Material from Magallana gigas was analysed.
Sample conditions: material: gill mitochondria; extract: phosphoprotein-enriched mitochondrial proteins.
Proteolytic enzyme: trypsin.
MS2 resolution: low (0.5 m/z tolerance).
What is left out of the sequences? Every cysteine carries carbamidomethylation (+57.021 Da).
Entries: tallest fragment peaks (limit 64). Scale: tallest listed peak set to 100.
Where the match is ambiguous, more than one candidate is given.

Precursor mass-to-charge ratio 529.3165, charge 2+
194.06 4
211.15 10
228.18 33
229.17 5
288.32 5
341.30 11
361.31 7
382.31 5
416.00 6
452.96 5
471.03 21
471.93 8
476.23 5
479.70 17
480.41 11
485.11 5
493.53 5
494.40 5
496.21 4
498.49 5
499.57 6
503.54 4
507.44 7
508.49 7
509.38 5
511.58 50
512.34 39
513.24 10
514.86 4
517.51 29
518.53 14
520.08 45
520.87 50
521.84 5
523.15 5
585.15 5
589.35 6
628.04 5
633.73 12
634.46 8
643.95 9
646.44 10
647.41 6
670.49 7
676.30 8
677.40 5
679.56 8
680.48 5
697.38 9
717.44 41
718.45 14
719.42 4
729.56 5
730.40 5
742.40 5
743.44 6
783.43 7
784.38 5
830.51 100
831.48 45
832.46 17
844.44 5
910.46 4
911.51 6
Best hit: VQLAEELKK
P(correct): 99%
PTMs: none | Elemental formula: C47H84N12O15 | Monoisotopic mass: 1056.6179 Da | Precursor error: +0.5 ppm | Intensity explained: 48% | Observed mass: 1056.618 Da | Residues whose order the peaks leave open: none
Peak identities: [(211.15, "b2-17"), (228.18, "b2"), (341.30, "b3"), (471.03, "y8-18^2"), (479.70, "y8^2"), (517.51, "y4"), (520.08, "parent-18^2"), (646.44, "y5"), (670.49, "b6"), (717.44, "y6"), (718.45, "y6+i"), (783.43, "b7"), (830.51, "y7"), (831.48, "y7+i"), (911.51, "b8")]